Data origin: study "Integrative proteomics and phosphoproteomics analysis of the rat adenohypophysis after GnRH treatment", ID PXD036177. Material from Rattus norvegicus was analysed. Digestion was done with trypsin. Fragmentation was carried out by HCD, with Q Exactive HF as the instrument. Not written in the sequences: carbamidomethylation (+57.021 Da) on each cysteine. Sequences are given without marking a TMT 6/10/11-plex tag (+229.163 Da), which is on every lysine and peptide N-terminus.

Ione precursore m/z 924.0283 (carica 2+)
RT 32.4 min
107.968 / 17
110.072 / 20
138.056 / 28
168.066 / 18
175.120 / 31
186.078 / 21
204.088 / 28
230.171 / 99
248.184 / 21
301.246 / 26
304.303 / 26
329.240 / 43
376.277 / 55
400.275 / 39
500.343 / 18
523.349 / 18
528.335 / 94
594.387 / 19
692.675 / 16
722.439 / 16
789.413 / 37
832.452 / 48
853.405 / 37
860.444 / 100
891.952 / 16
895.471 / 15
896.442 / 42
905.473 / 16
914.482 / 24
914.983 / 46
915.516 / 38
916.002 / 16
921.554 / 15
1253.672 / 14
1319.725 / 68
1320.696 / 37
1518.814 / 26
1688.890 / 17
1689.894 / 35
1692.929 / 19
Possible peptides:
1. VAQPTAEQAQAFK, 99%
Formula: C77[13C]8H137N19[15N]2O24
Matched intensity: 45%
Bond coverage: 8 of 12
Measured neutral mass: 1846.042 Da
Order not fixed by the main ion series: P4-E7, Q8-A9
Explained peaks: 230.171 (tag ion); 301.246 (a1); 329.240 (b1); 376.277 (y1); 400.275 (b2); 500.343 (a3); 523.349 (y2); 528.335 (b3); 594.387 (y3); 722.439 (y4); 915.516 (precursor-NH3(2+)); 921.554 (y6); 1253.672 (b10); 1319.725 (y10); 1518.814 (y12)